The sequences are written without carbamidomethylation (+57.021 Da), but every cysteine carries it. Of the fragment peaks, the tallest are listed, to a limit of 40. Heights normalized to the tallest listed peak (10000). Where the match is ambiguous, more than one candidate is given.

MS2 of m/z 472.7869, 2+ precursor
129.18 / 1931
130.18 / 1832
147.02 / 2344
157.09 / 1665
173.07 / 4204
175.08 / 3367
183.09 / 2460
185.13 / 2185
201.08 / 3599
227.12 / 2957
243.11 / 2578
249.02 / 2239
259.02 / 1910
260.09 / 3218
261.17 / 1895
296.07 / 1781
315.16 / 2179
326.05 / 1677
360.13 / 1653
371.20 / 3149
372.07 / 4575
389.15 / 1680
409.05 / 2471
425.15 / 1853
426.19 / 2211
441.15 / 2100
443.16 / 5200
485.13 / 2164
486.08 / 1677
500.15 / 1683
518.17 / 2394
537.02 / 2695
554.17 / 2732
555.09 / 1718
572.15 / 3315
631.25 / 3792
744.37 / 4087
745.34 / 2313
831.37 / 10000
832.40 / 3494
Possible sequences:
1. ISLLEEIK: 99%
Mods: none
Formula: C43H77N9O14
Theoretical neutral mass: 943.5590 Da
Precursor error: +0.3 ppm
Cleavages seen: 7 of 7
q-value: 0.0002
Protein: Tetratricopeptide TPR_2 (Tery_3235, Q10ZH4)
Organism: Trichodesmium erythraeum
Explained peaks:
- y(1), 147.02
- a(2), 173.07
- b(2)-H2O, 183.09
- b(2), 201.08
- y(2)-NH3, 243.11
- y(2), 260.09
- b(3)-H2O, 296.07
- y(3), 389.15
- y(4)-H2O, 500.15
- y(4), 518.17
- y(5), 631.25
- y(6), 744.37
- y(6) M+1, 745.34
- y(7), 831.37
- y(7) M+1, 832.40

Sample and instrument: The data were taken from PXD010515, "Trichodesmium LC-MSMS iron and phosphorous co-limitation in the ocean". The biological source of the sample is Trichodesmium erythraeum IMS101. Recorded for this sample: strain: IMS101. The peptides result from digestion with trypsin. Mass spectrometer: Orbitrap Fusion. Fragment masses are of low resolution, good to about 0.5 m/z.